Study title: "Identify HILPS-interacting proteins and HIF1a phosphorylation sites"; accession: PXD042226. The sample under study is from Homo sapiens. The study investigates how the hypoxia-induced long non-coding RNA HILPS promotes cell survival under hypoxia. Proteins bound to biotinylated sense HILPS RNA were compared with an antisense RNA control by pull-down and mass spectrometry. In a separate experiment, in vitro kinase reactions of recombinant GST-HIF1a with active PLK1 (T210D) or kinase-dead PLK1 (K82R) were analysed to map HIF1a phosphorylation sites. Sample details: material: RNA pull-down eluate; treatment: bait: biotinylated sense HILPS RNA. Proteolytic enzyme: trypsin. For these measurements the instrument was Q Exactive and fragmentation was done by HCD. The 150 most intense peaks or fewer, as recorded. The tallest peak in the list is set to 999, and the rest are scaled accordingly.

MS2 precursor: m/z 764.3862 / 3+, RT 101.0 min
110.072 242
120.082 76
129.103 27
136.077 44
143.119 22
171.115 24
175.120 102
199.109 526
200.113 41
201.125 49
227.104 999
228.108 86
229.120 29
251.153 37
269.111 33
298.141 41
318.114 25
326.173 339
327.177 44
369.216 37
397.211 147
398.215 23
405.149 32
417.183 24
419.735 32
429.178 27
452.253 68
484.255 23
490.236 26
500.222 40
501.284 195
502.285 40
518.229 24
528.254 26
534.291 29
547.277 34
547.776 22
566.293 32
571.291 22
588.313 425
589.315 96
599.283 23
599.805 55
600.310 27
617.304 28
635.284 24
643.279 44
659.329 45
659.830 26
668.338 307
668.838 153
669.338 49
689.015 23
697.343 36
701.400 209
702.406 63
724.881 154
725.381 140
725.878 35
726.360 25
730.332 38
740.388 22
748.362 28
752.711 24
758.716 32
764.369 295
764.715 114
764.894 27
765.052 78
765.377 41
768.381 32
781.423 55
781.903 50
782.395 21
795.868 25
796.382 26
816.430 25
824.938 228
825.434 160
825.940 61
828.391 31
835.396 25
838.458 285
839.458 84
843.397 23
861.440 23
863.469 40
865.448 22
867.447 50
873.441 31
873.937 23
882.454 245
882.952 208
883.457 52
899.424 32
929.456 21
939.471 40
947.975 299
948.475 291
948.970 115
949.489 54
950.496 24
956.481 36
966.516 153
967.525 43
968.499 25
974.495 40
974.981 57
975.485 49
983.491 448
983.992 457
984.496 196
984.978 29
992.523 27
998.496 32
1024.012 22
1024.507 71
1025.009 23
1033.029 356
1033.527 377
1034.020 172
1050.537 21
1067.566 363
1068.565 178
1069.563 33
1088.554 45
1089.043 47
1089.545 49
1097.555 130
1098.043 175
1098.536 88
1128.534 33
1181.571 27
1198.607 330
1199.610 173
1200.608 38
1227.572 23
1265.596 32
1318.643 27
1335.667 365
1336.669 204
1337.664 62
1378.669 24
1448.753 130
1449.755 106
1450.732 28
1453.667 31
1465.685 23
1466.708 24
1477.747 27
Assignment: PEVAMDSIIHMTQHISPTQR (high)
Molecular formula: C97H159N29O31S2 | Monoisotopic mass: 2290.1198 Da | Precursor error: +7.4 ppm | Explained intensity: 83% | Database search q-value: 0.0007 | Protein match: Acetyl-CoA carboxylase 1 (ACACA, Q13085) | Location: 2312-2331 | Observed mass: 2290.137 Da | Residues the ladder does not order: P17-Q19
Assigned peaks: 110.072 (immonium H); 143.119 (internal VA-CO); 171.115 (internal VA); 175.120 (y1); 199.109 (a2); 200.113 (a2 isotope); 201.125 (internal SI); 227.104 (b2); 228.108 (b2 isotope); 229.120 (internal EV); 251.153 (internal IH); 269.111 (internal HM); 318.114 (internal AMD); 326.173 (b3); 327.177 (b3 isotope); 369.216 (a4); 397.211 (b4); 398.215 (b4 isotope); 405.149 (internal AMDS); 417.183 (internal VAMD); 419.735 (y7++); 484.255 (y4-NH3); 501.284 (y4); 502.285 (y4 isotope); 528.254 (b5); 534.291 (y9++); 547.277 (b10++); 547.776 (b10++ isotope); 571.291 (y5-NH3); 588.313 (y5); 589.315 (y5 isotope); 599.805 (y10++); 600.310 (y10++ isotope); 643.279 (b6); 659.329 (y11-H2O++); 659.830 (y11-H2O++ isotope); 668.338 (y11++); 668.838 (y11++ isotope); 669.338 (y11++ 2nd isotope); 689.015 (y18+++); 701.400 (y6); 702.406 (y6 isotope); 724.881 (y12++); 725.381 (y12++ isotope); 725.878 (y12++ 2nd isotope); 758.716 (precursor-NH3+++); 781.423 (y13++); 816.430 (y14-NH3++); 824.938 (y14++); 825.434 (y14++ isotope); 825.940 (y14++ 2nd isotope); 838.458 (y7); 839.458 (y7 isotope); 843.397 (b8); 873.441 (y15-H2O++); 873.937 (y15-H2O++ isotope); 882.454 (y15++); 882.952 (y15++ isotope); 883.457 (y15++ 2nd isotope); 947.975 (y16++); 948.475 (y16++ isotope); 948.970 (y16++ 2nd isotope); 956.481 (b9); 966.516 (y8); 967.525 (y8 isotope); 974.495 (y17-H2O++); 974.981 (y17-NH3++); 975.485 (y17-NH3++ isotope); 983.491 (y17++); 983.992 (y17++ isotope); 984.496 (y17++ 2nd isotope); 1024.507 (y18-NH3++); 1025.009 (y18-NH3++ isotope); 1033.029 (y18++); 1033.527 (y18++ isotope); 1034.020 (y18++ 2nd isotope); 1050.537 (y9-NH3); 1067.566 (y9); 1068.565 (y9 isotope); 1069.563 (y9 2nd isotope); 1097.555 (y19++); 1181.571 (y10-NH3); 1198.607 (y10); 1199.610 (y10 isotope); 1200.608 (y10 2nd isotope); 1318.643 (y11-NH3); 1335.667 (y11); 1336.669 (y11 isotope); 1337.664 (y11 2nd isotope); 1448.753 (y12); 1449.755 (y12 isotope)